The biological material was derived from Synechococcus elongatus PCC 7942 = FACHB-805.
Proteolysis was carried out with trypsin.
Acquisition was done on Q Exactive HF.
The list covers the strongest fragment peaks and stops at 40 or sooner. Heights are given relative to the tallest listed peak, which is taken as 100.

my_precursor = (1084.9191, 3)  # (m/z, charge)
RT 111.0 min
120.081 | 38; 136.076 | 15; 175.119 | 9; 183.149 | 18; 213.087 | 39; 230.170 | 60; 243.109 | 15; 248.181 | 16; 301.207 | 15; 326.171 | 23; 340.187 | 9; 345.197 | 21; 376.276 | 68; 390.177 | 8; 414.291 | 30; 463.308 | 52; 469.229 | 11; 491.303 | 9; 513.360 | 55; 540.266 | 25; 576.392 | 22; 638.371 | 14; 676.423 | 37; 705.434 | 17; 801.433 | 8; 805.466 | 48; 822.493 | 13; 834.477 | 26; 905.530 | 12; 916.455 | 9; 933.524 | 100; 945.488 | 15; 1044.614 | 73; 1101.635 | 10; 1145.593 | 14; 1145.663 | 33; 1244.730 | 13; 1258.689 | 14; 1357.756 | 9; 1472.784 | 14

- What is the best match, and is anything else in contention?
  [+229.1629]-ALVYEQPDLVDFFNQVTPIEEISK[+229.1629] (0.99)

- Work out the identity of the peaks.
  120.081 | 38 imm(F); 136.076 | 15 imm(Y); 175.119 | 9 unknown; 183.149 | 18 unknown; 213.087 | 39 int. PD; 230.170 | 60 intact tag; 243.109 | 15 int. NQ; 248.181 | 16 unknown; 301.207 | 15 b(1); 326.171 | 23 int. PDL; 340.187 | 9 int. PIE; 345.197 | 21 unknown; 376.276 | 68 y(1); 390.177 | 8 int. FNQ; 414.291 | 30 b(2); 463.308 | 52 y(2); 469.229 | 11 int. PIEE; 491.303 | 9 unknown; 513.360 | 55 b(3); 540.266 | 25 int. PDLVD; 576.392 | 22 y(3); 638.371 | 14 unknown; 676.423 | 37 b(4); 705.434 | 17 y(4); 801.433 | 8 unknown; 805.466 | 48 b(5); 822.493 | 13 unknown; 834.477 | 26 y(5); 905.530 | 12 a(6); 916.455 | 9 unknown; 933.524 | 100 b(6); 945.488 | 15 unknown; 1044.614 | 73 y(7); 1101.635 | 10 unknown; 1145.593 | 14 unknown; 1145.663 | 33 y(8); 1244.730 | 13 y(9); 1258.689 | 14 b(9); 1357.756 | 9 b(10); 1472.784 | 14 b(11)

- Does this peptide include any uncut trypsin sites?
  Zero.

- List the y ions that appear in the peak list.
  y1, y2, y3, y4, y5, y7, y8 and y9.

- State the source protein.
  Phosphoenolpyruvate carboxylase (ppc, P06516, Synechococcus sp.), residues 824 to 847; it is shared, with other genes numbering 1.